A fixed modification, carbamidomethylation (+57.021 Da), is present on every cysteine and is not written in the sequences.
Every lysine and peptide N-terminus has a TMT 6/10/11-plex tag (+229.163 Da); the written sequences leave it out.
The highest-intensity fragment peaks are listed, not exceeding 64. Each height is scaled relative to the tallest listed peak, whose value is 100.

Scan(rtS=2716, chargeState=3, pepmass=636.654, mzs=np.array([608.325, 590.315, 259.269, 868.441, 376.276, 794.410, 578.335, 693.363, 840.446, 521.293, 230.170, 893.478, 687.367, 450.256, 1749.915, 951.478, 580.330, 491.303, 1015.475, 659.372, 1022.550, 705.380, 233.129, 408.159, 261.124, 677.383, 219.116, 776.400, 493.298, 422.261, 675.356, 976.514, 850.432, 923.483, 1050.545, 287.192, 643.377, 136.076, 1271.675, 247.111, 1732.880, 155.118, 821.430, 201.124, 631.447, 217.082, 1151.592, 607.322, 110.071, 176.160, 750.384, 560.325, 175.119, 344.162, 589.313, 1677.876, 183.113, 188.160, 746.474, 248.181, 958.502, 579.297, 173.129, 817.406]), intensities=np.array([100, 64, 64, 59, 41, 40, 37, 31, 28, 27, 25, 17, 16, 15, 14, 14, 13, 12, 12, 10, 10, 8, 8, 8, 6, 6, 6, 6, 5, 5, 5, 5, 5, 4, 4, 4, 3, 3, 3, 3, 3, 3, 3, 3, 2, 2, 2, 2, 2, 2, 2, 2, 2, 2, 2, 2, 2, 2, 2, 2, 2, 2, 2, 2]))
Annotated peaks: y1 at 376.276, y2 at 491.303, y3 at 578.335, y4 at 693.363, y5 at 794.410, y6 at 893.478, b1 at 287.192, b2 at 450.256, b3 at 521.293, b4 at 608.325, b5 at 705.380, b6 at 868.441, b7 at 1015.475, y3-H2O at 560.325, y4-H2O at 675.356, y5-H2O at 776.400, y7-CH4SO at 976.514, b4-H2O at 590.315, b5-H2O at 687.367, b6-H2O at 850.432, b7-CH4SO at 951.478, b8-CH4SO at 1050.545, b9-CH4SO at 1151.592, a2 at 422.261, a3 at 493.298, a4 at 580.330, a5 at 677.383, a6 at 840.446, internal VT-CO at 173.129, internal VT-H2O at 183.113, internal VT at 201.124, internal TD at 217.082, internal M[+15.9949]V-CO at 219.116, internal PY-CO at 233.129, internal M[+15.9949]V at 247.111, internal PY at 261.124, internal PYM[+15.9949] at 408.159, imm Y at 136.076, intact tag at 230.170
Likeliest peptide: GYASPYM[+15.9949]VTDSDK (99%)
Chemical formula: C78[13C]8H132N16[15N]2O28S
Monoisotopic mass: 1906.9388 Da
Share of listed intensity explained: 82%
Neutral mass: 1906.940 Da
Order taken from the database: none

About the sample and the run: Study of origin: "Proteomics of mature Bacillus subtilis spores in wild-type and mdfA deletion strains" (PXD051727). The sample was taken from Bacillus subtilis PY79. Recorded for this sample: strain: PY79; material: mature spores; extract: high pH reversed-phase peptide fraction; fraction: 2. Digest: trypsin. What were the spectra measured on? Orbitrap Fusion.